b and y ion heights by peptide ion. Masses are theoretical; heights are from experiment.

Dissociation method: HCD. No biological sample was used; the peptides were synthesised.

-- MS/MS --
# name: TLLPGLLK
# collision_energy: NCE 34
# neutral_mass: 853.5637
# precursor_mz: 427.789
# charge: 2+
#mz,intensity,ion
147.113,82,y1
215.139,775,b2
260.197,184,y2
264.181,102,y5 2+
328.223,20,b3
373.281,61,y3
430.302,122,y4
527.355,999,y5
640.439,591,y6
753.523,20,y7

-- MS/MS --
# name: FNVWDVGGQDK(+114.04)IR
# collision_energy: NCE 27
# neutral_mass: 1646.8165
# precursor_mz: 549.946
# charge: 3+
#mz,intensity,ion
175.119,150,y1
262.119,999,b2
265.674,20,y3 2+
288.203,120,y2
323.188,20,y4 2+
361.187,210,b3
387.217,70,y5 2+
415.728,110,y6 2+
444.238,330,y7 2+
493.773,320,y8 2+
530.341,130,y3
547.266,30,b4
551.286,390,y9 2+
644.326,849,y10 2+
645.368,410,y4
662.293,130,b5
693.860,490,y11 2+
750.881,150,y12 2+
761.362,40,b6
773.426,100,y5
818.383,20,b7
830.448,230,y6
875.405,20,b8
887.469,789,y7
986.538,210,y8
1101.565,310,y9
1287.644,30,y10

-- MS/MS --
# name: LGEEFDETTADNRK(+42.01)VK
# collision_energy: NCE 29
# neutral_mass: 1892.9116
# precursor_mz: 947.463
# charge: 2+
#mz,intensity,ion
147.113,100,y1
171.113,110,b2
246.181,120,y2
300.155,210,b3
429.198,430,b4
659.833,130,y11 2+
686.431,999,y5
691.293,130,b6
733.368,549,y12 2+
797.889,609,y13 2+
801.458,350,y6
820.336,130,b7
862.410,210,y14 2+
872.495,390,y7
874.410,220,b15 2+
890.921,909,y15 2+
973.543,589,y8
1074.590,759,y9
1203.633,639,y10
1318.660,779,y11
1465.728,230,y12

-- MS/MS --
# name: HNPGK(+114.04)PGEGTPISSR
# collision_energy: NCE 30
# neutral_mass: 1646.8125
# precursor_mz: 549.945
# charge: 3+
#mz,intensity,ion
175.119,30,y1
252.109,769,b2
262.151,20,y2
280.164,260,y5 2+
324.664,170,b5 2+
330.687,10,y6 2+
349.183,100,y3
373.191,60,b6 2+
401.701,60,b7 2+
406.183,70,b4
452.230,30,y9 2+
462.267,40,y4
466.223,210,b8 2+
494.733,60,b9 2+
500.757,470,y10 2+
545.257,180,b10 2+
559.320,999,y5
593.784,10,b11 2+
621.826,50,y11 2+
648.321,340,b5
650.336,20,y12 2+
660.367,90,y6
698.863,390,y13 2+
717.389,470,y7
737.358,30,b14 2+
755.884,30,y14 2+
802.395,30,b7
846.432,110,y8
903.453,160,y9
931.438,20,b8
1000.506,539,y10
1089.507,40,b10

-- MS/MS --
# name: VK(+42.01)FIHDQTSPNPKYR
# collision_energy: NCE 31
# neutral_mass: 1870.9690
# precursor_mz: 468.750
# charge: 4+
#mz,intensity,ion
175.119,100,y1
270.181,320,b2
282.169,400,y4 2+
334.200,40,b5 2+
338.182,250,y2
339.190,50,y5 2+
387.716,440,y6 2+
391.713,40,b6 2+
417.250,110,b3
431.233,120,y7 2+
448.221,749,y11 3+
455.743,60,b7 2+
466.277,170,y3
481.756,90,y8 2+
485.916,120,y12 3+
506.267,40,b8 2+
530.334,20,b4
534.939,390,y13 3+
545.786,70,y9 2+
549.783,40,b9 2+
563.330,999,y4
591.641,699,y14 3+
603.299,260,y10 2+
667.393,10,b5
671.829,470,y11 2+
677.373,150,y5
728.371,90,y12 2+
774.426,649,y6
782.420,20,b6
801.905,40,y13 2+
861.458,150,y7
962.505,100,y8
1011.526,10,b8
1090.564,50,y9
1098.558,10,b9
1205.591,40,y10

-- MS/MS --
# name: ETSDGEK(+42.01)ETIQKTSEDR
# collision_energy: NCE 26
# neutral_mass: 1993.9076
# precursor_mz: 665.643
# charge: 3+
#mz,intensity,ion
175.119,20,y1
231.098,100,b2
290.146,40,y2
368.185,110,y6 2+
432.215,80,y7 2+
488.757,120,y8 2+
506.221,30,y4
539.280,290,y9 2+
603.802,320,y10 2+
607.268,90,y5
688.854,719,y11 2+
735.363,30,y6
753.376,190,y12 2+
781.886,989,y13 2+
839.400,350,y14 2+
863.422,40,y7
882.916,999,y15 2+
933.440,40,y16 2+

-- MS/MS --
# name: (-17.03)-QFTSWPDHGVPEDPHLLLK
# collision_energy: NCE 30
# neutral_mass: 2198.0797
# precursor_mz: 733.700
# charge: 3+
#mz,intensity,ion
147.113,160,y1
259.108,40,b2
260.197,80,y2
360.155,220,b3
360.742,230,y6 2+
373.281,70,y3
447.187,150,b4
486.365,40,y4
531.303,310,y9 2+
623.424,20,y5
677.878,190,y12 2+
720.477,549,y6
735.391,70,y13 2+
783.917,999,y14 2+
835.504,70,y7
876.957,140,y15 2+
920.473,40,y16 2+
964.546,30,y8
1039.427,30,b9
1061.599,539,y9
1138.495,100,b10
1217.689,100,y11
1354.748,30,y12
1479.618,20,b13

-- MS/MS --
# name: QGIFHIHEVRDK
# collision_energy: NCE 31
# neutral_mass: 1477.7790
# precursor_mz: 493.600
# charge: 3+
#mz,intensity,ion
147.113,110,y1
186.087,80,b2
259.158,70,y4 2+
262.140,40,y2
299.171,30,b3
392.209,739,y6 2+
418.241,70,y3
448.751,440,y7 2+
517.281,959,y8 2+
583.299,90,b5
590.815,759,y9 2+
646.352,729,y5
647.357,340,y10 2+
666.844,70,b11 2+
675.867,280,y11 2+
783.411,999,y6
896.495,330,y7
1033.554,20,y8

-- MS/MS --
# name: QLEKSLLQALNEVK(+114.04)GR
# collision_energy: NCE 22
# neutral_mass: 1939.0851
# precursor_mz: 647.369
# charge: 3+
#mz,intensity,ion
175.119,40,y1
232.140,270,y2
242.150,90,b2
287.177,20,y4 2+
351.698,20,y5 2+
371.193,30,b3
406.747,30,b7 2+
408.720,200,y6 2+
465.262,210,y7 2+
470.777,140,b8 2+
474.278,310,y3
500.780,140,y8 2+
506.295,609,b9 2+
562.837,410,b10 2+
564.810,80,y9 2+
573.347,450,y4
619.859,140,b11 2+
621.352,40,y10 2+
684.380,360,b12 2+
699.404,60,b6
702.389,350,y5
721.410,30,y12 2+
733.914,80,b13 2+
785.457,70,y13 2+
812.488,80,b7
816.432,999,y6
849.979,170,y14 2+
854.983,160,b14 2+
883.494,40,b15 2+
929.516,220,y7
940.546,70,b8
1000.553,160,y8
1011.583,160,b9
1124.667,60,b10

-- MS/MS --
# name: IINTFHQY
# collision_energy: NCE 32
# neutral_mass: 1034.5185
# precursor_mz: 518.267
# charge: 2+
#mz,intensity,ion
182.081,80,y1
227.175,380,b2
310.140,120,y2
341.218,40,b3
442.266,10,b4
447.199,709,y3
594.267,180,y4
695.315,200,y5
726.393,10,b6
809.358,999,y6
922.442,270,y7

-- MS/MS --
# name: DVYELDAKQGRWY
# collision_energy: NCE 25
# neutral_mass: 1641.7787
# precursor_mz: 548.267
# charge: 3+
#mz,intensity,ion
182.081,110,y1
215.103,150,b2
454.741,40,y7 2+
512.254,30,y8 2+
568.796,110,y9 2+
581.283,20,y4
633.317,170,y10 2+
709.342,30,y5
714.849,999,y11 2+
908.474,10,y7